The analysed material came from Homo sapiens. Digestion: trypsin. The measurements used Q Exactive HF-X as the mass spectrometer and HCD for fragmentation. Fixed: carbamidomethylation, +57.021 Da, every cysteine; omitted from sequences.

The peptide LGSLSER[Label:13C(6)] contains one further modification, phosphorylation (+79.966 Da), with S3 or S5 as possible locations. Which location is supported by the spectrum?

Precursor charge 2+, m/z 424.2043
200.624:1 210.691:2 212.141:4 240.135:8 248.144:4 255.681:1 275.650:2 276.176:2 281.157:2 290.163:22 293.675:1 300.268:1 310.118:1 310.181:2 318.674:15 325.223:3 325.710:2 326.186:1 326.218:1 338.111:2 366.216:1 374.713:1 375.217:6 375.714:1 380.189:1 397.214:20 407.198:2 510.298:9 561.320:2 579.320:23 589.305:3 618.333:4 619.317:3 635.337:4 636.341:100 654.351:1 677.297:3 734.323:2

A modification at S3 accounts for b3 at 338.111, y3 at 397.214 and y4 at 510.298, whereas one at S5 does not. Modified at S3: LGS[Phospho]LSER[Label:13C(6)].

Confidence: high
Fragment ions:
y2: 310.181
y3: 397.214
y4: 510.298
y5: 677.297
y6: 734.323
b3: 338.111
y3-NH3: 380.189
y5-H3PO4: 579.320
y5-H3PO4²⁺: 290.163
y6-H3PO4: 636.341
y6-H3PO4²⁺: 318.674
b3-H3PO4: 240.135
a3: 310.118
precursor-H3PO4²⁺: 375.217